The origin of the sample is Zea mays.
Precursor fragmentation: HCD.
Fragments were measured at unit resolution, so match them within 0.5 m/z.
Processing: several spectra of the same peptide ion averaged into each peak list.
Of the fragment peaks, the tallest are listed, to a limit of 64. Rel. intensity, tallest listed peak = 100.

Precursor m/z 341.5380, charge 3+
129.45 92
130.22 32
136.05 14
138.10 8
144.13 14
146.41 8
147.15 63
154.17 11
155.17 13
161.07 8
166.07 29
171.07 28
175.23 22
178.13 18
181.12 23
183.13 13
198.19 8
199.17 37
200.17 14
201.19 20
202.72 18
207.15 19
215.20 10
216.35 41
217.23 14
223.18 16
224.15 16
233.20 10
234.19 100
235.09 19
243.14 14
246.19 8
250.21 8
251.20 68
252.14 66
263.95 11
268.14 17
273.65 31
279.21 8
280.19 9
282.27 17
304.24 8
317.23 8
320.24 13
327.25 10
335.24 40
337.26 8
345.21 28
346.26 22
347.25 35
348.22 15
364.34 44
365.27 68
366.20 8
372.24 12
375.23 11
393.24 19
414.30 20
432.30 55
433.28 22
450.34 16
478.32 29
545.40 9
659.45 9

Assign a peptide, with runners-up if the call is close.
LLHNLPTSK - 99%

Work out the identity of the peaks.
234.19  y(2)
147.15  y(1)
432.30  y(4)
364.34  b(3)
335.24  y(3)
199.17  a(2)
273.65  y(5)++
478.32  b(4)
433.28  y(4) M+1
659.45  y(6)
545.40  y(5)
317.23  y(3)-H2O
304.24  y(8)+++

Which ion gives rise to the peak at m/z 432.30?
m/z 432.30 = y(4); the last 4 residues (PTSK), charge 1+.

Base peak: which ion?
m/z 234.19, ion y(2), the last 2 residues (SK), charge 1+.

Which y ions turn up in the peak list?
y1, y2, y3, y4, y5, y6 and y8.

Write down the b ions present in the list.
b3 and b4.